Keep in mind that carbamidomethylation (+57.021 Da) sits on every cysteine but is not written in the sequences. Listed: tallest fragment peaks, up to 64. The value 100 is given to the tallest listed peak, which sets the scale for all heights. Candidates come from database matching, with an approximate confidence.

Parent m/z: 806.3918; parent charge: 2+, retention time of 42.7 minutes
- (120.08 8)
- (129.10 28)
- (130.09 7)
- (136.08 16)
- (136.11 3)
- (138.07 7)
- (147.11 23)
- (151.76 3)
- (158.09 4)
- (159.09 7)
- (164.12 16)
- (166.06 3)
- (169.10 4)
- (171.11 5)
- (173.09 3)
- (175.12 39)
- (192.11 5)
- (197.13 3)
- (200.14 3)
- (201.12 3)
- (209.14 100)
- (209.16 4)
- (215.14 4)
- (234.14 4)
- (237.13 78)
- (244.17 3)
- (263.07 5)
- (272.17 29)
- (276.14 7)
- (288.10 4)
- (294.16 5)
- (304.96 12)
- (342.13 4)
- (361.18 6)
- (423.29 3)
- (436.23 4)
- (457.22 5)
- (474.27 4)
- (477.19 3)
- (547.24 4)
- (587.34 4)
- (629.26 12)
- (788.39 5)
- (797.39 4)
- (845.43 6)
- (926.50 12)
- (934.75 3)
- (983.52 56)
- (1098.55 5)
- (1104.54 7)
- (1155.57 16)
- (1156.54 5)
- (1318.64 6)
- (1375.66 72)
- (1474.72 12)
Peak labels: Y immonium 136.08; y1-NH3 158.09; int(LG) 171.11; y1 175.12; a2 209.14; b2 237.13; b3-H2O 276.14; b3 294.16; y3 361.18; b4 457.22; y4 474.27; y5 587.34; b6 629.26; parent-H2O 2+ 797.39; y9 926.50; y10 983.52; y11 1098.55; y12 1155.57; y13 1318.64; y14 1375.66; y15 1474.72
Best candidate: HVGYGDGPGGQLLGER
Certainty: high, 99%
Formula: C69H106N22O23; Precursor error: -6.9 ppm; Share of listed intensity explained: 67%; Protein: Serine/threonine-protein kinase Nek3 (Nek3, Q9R0A5); Species: Mus musculus; Order not fixed by the main ion series: P8-Q11, G14-E15

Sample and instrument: Species sampled: Mus musculus. For digestion, trypsin was used. Spectra from Q Exactive HF, fragmentation method HCD.